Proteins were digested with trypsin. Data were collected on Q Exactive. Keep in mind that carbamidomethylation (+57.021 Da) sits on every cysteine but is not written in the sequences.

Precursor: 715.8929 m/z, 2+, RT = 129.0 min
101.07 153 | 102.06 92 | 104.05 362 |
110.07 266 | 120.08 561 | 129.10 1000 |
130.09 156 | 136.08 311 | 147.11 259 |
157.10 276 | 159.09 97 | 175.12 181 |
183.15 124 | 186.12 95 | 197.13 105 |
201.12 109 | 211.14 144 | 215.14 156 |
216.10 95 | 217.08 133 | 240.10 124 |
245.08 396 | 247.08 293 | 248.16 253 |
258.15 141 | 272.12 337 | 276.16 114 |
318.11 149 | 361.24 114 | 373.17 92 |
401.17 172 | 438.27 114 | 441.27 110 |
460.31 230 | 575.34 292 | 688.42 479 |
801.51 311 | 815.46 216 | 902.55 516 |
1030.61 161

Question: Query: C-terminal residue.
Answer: K, that is, lysine.

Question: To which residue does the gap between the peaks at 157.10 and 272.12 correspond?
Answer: A residue mass of 115.03, that of aspartate (D), matches the observed gap of 115.02.

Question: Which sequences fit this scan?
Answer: GVDEQTIIDVLTK (high, 99%)

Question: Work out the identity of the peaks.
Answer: imm. Q at 101.07 | imm. E at 102.06 | a2 at 129.10 | y1-NH3 at 130.09 | y1 at 147.11 | b2 at 157.10 | TI-H2O internal at 197.13 | TI internal at 215.14 | DE-CO internal at 217.08 | DE internal at 245.08 | y2 at 248.16 | b3 at 272.12 | y3 at 361.24 | a4 at 373.17 | b4 at 401.17 | IIDV internal at 441.27 | y4 at 460.31 | y5 at 575.34 | y6 at 688.42 | y7 at 801.51 | y8 at 902.55 | y9 at 1030.61

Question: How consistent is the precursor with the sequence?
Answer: Computed m/z 715.8905, giving +3.4 ppm error.

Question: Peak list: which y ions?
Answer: y1, y2, y3, y4, y5, y6, y7, y8 and y9.

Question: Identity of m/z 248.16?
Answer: The peak at m/z 248.16 comes from y2, that is, the last 2 residues (TK), charge 1+.

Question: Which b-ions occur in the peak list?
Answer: b2, b3 and b4.